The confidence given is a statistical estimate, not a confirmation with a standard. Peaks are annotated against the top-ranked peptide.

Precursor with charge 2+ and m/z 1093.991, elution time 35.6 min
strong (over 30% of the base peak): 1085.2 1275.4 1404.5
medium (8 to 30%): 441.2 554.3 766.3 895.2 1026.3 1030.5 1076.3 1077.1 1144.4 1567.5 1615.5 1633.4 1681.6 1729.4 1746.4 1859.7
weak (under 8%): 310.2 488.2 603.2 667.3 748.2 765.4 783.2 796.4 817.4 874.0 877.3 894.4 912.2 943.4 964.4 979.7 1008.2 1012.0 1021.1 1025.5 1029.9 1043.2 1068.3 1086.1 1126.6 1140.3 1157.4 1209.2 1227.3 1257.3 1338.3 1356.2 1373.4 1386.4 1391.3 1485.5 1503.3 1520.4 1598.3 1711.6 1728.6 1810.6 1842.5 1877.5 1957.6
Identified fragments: 310.2 is y2 | 441.2 is y3 | 554.3 is y4 | 667.3 is y5 | 796.4 is y6 | 943.4 is y7 | 1030.5 is y8 | 1144.4 is y9 | 1275.4 is y10 | 1404.5 is y11 | 1567.5 is y12 | 1681.6 is y13 | 1810.6 is y14 | 1957.6 is y15 | 783.2 is b6 | 912.2 is b7 | 1043.2 is b8 | 1157.4 is b9 | 1391.3 is b11 | 1520.4 is b12 | 1633.4 is b13 | 1746.4 is b14 | 1877.5 is b15 | 1257.3 is y10-H2O | 1386.4 is y11-H2O | 488.2 is b4-H2O | 603.2 is b5-NH3 | 766.3 is b6-NH3 | 895.2 is b7-NH3 | 1026.3 is b8-NH3 | 1140.3 is b9-NH3 | 1227.3 is b10-NH3 | 1373.4 is b11-H2O | 1503.3 is b12-NH3 | 1615.5 is b13-H2O | 1728.6 is b14-H2O | 1729.4 is b14-NH3 | 1859.7 is b15-H2O | 1085.2 is precursor-H2O^2
ID: QTFENYEMNSFEILMYK
Conf.: firm
Elemental formula: C99H143N21O31S2 | Backbone bonds with an ion: 14 of 16 | From protein: Voltage-gated delayed rectifier potassium channel KCNH1 (KCNH1, O95259) | Residues: 85-101 | Species: Homo sapiens | Observed mass: 2185.967 Da | Order taken from the database: Q1-T2, Y16-K17

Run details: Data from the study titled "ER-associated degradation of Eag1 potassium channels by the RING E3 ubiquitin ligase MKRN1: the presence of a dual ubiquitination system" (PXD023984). The sample comes from Homo sapiens. The sample: strain: HEK293T; material: cells; genotype: Eag1 (KCNH1) overexpression; treatment: MG132; dose: 10 µM; time: 6 h; extract: anti-Eag1 immunoprecipitate, SDS-PAGE gel band, in-gel trypsin digest; method: nanoLC-MS/MS, C18, positive mode, data-dependent CID, Orbitrap. The digesting enzyme was trypsin. The fragment scans are low resolution (about ±0.5 m/z).